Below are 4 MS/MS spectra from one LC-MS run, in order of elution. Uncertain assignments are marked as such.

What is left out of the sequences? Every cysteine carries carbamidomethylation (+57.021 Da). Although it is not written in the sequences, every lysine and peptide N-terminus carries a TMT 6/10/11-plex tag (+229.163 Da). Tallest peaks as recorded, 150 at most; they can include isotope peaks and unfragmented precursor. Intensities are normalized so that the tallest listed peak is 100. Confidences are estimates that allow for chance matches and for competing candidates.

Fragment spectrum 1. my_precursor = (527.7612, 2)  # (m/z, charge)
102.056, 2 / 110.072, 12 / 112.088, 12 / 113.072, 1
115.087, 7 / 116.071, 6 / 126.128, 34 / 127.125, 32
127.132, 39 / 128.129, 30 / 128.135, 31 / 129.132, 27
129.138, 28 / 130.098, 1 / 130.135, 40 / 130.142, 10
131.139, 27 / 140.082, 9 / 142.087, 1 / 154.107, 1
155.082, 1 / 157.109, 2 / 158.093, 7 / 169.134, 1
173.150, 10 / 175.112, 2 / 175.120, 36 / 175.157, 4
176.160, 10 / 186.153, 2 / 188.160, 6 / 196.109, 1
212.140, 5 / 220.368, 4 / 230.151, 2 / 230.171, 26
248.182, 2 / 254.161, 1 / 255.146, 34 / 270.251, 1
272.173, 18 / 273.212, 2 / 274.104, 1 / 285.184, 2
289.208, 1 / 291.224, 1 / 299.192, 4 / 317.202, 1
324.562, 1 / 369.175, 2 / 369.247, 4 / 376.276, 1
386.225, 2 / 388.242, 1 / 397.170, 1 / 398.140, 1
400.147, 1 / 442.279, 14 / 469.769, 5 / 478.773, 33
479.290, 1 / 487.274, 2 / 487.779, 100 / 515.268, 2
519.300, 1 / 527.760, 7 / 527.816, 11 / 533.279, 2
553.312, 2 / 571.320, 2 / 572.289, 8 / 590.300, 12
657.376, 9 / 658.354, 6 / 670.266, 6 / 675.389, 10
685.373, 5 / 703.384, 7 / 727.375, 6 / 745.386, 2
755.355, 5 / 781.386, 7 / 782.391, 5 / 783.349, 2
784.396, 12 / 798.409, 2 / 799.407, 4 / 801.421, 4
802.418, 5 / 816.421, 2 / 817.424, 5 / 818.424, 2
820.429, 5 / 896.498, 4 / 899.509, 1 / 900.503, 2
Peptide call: S[+79.9663]SEGIPR
P(correct): 0.95
Other possibilities: SS[+79.9663]EGIPR - 0.05
Protein match: Breast carcinoma-amplified sequence 1 homolog (Bcas1, Q80YN3); Position in protein: 497-503; Order taken from the database: none
Interpreted peaks for the leading candidate: imm. E (102.056), imm. R-NH3 (112.088), reporter ion (126.128), reporter ion (127.125), reporter ion (127.132), reporter ion (128.129), reporter ion (128.135), reporter ion (129.132), reporter ion (129.138), reporter ion (130.135), reporter ion (130.142), reporter ion (131.139), y1-H2O (157.109), y1-NH3 (158.093), y1 (175.120), whole tag (230.171), y2-H2O (254.161), y2-NH3 (255.146), y2 (272.173), int(SEG) (274.104), a1 (369.175), b2-H3PO4 (386.225), b1 (397.170), y4 (442.279), precursor-H3PO4++ (478.773), b3-H3PO4 (515.268), precursor++ (527.760), y5-H2O (553.312), y5 (571.320), b4-H3PO4 (572.289), y6 (658.354), b4 (670.266), b5-H3PO4 (685.373), a5 (755.355), b5 (783.349)

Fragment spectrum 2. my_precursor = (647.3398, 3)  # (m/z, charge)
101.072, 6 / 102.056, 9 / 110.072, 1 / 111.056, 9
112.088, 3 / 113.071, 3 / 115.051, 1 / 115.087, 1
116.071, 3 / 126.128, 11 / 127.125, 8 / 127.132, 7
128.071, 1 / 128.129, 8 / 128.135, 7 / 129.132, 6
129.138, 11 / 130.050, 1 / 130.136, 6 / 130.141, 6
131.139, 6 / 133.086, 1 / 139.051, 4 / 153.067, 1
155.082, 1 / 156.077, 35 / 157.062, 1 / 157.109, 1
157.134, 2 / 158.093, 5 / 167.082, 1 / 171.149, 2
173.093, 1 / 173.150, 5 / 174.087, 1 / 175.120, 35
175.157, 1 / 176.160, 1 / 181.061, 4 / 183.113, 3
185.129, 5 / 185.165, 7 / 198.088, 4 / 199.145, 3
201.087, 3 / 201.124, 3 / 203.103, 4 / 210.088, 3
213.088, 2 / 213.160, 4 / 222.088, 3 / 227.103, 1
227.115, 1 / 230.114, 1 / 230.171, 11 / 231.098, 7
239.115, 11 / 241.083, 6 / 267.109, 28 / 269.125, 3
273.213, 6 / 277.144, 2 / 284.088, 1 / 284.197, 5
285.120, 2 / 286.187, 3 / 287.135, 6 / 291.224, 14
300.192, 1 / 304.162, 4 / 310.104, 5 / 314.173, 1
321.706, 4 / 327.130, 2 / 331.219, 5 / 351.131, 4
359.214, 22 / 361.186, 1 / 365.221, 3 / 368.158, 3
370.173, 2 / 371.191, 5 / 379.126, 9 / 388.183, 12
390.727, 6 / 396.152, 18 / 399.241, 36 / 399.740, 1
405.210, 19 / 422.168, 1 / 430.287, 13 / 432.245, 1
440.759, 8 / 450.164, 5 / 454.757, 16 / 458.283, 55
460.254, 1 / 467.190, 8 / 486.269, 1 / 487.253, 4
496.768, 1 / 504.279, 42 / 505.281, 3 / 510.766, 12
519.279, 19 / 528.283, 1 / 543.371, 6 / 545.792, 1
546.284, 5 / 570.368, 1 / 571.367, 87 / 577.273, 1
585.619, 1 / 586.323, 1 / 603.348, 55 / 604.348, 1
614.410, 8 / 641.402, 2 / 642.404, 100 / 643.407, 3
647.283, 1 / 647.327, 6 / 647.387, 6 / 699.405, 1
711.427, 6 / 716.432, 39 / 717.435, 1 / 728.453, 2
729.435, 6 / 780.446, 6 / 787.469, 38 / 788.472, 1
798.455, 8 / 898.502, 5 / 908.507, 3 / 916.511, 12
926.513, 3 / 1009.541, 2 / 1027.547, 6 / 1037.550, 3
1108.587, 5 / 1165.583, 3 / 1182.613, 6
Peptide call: EVLASS[+79.9663]QEALVVTER
P(correct): 0.98
Protein match: Gremlin-2 (Grem2, O88273); Position in protein: 51-65; Order taken from the database: S6-Q7
Interpreted peaks: imm. Q (101.072), imm. E (102.056), imm. R-NH3 (112.088), reporter ion (126.128), reporter ion (127.125), reporter ion (127.132), reporter ion (128.129), reporter ion (128.135), reporter ion (129.132), reporter ion (129.138), reporter ion (130.136), reporter ion (130.141), reporter ion (131.139), y1-H2O (157.109), int(LA-CO) (157.134), y1-NH3 (158.093), int(VV-CO) (171.149), int(EA-CO) (173.093), y1 (175.120), int(VT-H2O) (183.113), int(LA) (185.129), int(VL-CO) (185.165), int(VV) (199.145), int(EA) (201.087), int(VT) (201.124), int(TE-CO) (203.103), int(TE-H2O) (213.088), int(VL) (213.160), whole tag (230.171), int(TE) (231.098), int(VLA) (284.197), y2-NH3 (287.135), int(VVT) (300.192), y2 (304.162), int(EAL) (314.173), a1 (331.219), b1 (359.214), y3-NH3 (388.183), y3 (405.210), a2 (430.287), b2 (458.283), y4-H2O (486.269), y4-NH3 (487.253), y4 (504.279), y4 isotope (505.281), a3 (543.371), b3 (571.367), y5-NH3 (586.323), y5 (603.348), y5 isotope (604.348), a4 (614.410), b4 (642.404), b4 isotope (643.407), y6-NH3 (699.405), b5-H2O (711.427), y6 (716.432), y6 isotope (717.435), b5 (729.435), y7 (787.469), y7 isotope (788.472), b6-H3PO4 (798.455), y8-H2O (898.502), y8 (916.511), b7-H3PO4 (926.513), y9-NH3 (1027.547)

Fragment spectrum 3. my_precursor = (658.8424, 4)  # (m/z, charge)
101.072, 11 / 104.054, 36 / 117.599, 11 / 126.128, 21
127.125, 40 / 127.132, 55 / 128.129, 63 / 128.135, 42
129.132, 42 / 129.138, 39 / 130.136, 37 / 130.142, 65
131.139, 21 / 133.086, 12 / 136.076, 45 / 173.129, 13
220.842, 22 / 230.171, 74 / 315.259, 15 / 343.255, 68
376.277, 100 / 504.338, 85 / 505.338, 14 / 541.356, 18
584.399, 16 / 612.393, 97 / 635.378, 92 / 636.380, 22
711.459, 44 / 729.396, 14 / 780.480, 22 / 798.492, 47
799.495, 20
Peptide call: LPTAVSLYS[+79.9663]PTDEQSVMQK
P(correct): 0.60
Other possibilities: LPTAVSLYSPTDEQS[+79.9663]VMQK - 0.15; LPTAVSLYSPT[+79.9663]DEQSVMQK - 0.05; LPTAVSLY[+79.9663]SPTDEQSVMQK - 0.05
Protein match: Protein piccolo (Pclo, Q9QYX7); Position in protein: 1821-1839
Interpreted peaks for the leading candidate: imm. Q (101.072), imm. M (104.054), reporter ion (126.128), reporter ion (127.125), reporter ion (127.132), reporter ion (128.129), reporter ion (128.135), reporter ion (129.132), reporter ion (129.138), reporter ion (130.136), reporter ion (130.142), reporter ion (131.139), imm. Y (136.076), whole tag (230.171), a1 (315.259), b1 (343.255), y1 (376.277), y2 (504.338), y2 isotope (505.338), b3 (541.356), a4 (584.399), b4 (612.393), y3 (635.378), y3 isotope (636.380), b5 (711.459), b6-H2O (780.480), b6 (798.492), b6 isotope (799.495)

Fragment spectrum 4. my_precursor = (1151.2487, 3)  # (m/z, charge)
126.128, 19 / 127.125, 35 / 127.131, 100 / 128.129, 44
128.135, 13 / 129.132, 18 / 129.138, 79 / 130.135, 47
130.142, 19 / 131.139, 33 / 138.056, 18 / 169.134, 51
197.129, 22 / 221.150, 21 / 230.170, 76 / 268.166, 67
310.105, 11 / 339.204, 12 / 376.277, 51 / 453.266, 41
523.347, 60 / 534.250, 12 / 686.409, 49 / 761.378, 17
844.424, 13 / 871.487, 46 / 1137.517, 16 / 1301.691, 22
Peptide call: GPS[+79.9663]PLTM[+15.9949]GAQDTLPVAAAFTETVNAYFK
P(correct): 0.90
Protein match: SH3-containing GRB2-like protein 3-interacting protein 1 (Sgip1, Q8VD37); Position in protein: 526-553; Order taken from the database: G1-L5, T6-A9, Q10-F19, T20-V23, N24-A25
Interpreted peaks: reporter ion (126.128), reporter ion (127.125), reporter ion (127.131), reporter ion (128.129), reporter ion (128.135), reporter ion (129.132), reporter ion (129.138), reporter ion (130.135), reporter ion (130.142), reporter ion (131.139), int(PV-CO) (169.134), int(PV) (197.129), whole tag (230.170), int(PVA) (268.166), int(PVAA) (339.204), y1 (376.277), b3-H3PO4 (453.266), y2 (523.347), y3 (686.409), b5 (761.378), b6-H2O (844.424), y5 (871.487), b9 (1137.517), y9 (1301.691)

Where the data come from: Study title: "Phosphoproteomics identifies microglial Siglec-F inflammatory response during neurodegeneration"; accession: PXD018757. The analysed material came from Mus musculus. Recorded for this sample: method: TMT labelled, phosphopeptide enrichment, LC-MS/MS. Protease for the digest: trypsin. Which fragmentation method? HCD.